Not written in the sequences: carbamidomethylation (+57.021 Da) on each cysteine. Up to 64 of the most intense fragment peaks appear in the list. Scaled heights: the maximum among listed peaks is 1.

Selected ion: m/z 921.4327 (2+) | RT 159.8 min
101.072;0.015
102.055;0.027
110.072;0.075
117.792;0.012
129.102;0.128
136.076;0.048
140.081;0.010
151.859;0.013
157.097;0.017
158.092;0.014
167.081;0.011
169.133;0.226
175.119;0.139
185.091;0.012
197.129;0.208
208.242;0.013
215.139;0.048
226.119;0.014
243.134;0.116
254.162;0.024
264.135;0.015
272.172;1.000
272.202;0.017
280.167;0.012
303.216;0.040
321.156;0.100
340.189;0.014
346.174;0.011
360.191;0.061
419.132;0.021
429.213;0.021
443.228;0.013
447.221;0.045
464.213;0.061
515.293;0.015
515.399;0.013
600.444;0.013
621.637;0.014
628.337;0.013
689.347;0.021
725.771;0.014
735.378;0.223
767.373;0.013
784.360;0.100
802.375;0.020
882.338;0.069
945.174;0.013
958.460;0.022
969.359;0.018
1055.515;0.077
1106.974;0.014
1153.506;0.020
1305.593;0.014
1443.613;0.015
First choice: LEPVYSPPGS[Phospho]PPPGDPR
Match probability: 90%
Calculated mass: 1840.8397 Da | Bond coverage: 6 of 16 | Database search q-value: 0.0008 | Taxon: Homo sapiens | Neutral mass: 1840.851 Da | Residues the ladder does not order: L1-E2, V4-S6, P7-S10, P11-D15
Peak labels:
101.072;0.015 "unassigned"
102.055;0.027 "E immonium"
110.072;0.075 "unassigned"
117.792;0.012 "unassigned"
129.102;0.128 "unassigned"
136.076;0.048 "Y immonium"
140.081;0.010 "unassigned"
151.859;0.013 "unassigned"
157.097;0.017 "int. SP-CO"
158.092;0.014 "y(1)-NH3"
167.081;0.011 "int. SP-H2O"
169.133;0.226 "int. PV-CO"
175.119;0.139 "y(1)"
185.091;0.012 "int. SP"
197.129;0.208 "int. PV"
208.242;0.013 "unassigned"
215.139;0.048 "a(2)"
226.119;0.014 "unassigned"
243.134;0.116 "b(2)"
254.162;0.024 "y(2)-H2O"
264.135;0.015 "unassigned"
272.172;1.000 "y(2)"
272.202;0.017 "unassigned"
280.167;0.012 "unassigned"
303.216;0.040 "unassigned"
321.156;0.100 "unassigned"
340.189;0.014 "b(3)"
346.174;0.011 "unassigned"
360.191;0.061 "int. PVY"
419.132;0.021 "int. PPGS[Phospho]"
429.213;0.021 "unassigned"
443.228;0.013 "unassigned"
447.221;0.045 "int. PVYS"
464.213;0.061 "int. PPPGD"
515.293;0.015 "unassigned"
515.399;0.013 "unassigned"
600.444;0.013 "unassigned"
621.637;0.014 "unassigned"
628.337;0.013 "unassigned"
689.347;0.021 "b(6)"
725.771;0.014 "unassigned"
735.378;0.223 "y(7)"
767.373;0.013 "unassigned"
784.360;0.100 "unassigned"
802.375;0.020 "unassigned"
882.338;0.069 "unassigned"
945.174;0.013 "unassigned"
958.460;0.022 "unassigned"
969.359;0.018 "unassigned"
1055.515;0.077 "y(11)-H3PO4"
1106.974;0.014 "unassigned"
1153.506;0.020 "y(11)"
1305.593;0.014 "unassigned"
1443.613;0.015 "unassigned"

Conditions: Sample origin: Homo sapiens. Cells lysed in guanidine HCl, trypsin digested, desalted on C18, phosphopeptides enriched by Fe3+-IMAC; nanoLC 3.5 h gradient on C18, Q Exactive Plus, data-dependent HCD, label-free. enzyme=trypsin. Mass spectrometer: Q Exactive Plus. Fragmentation method: HCD.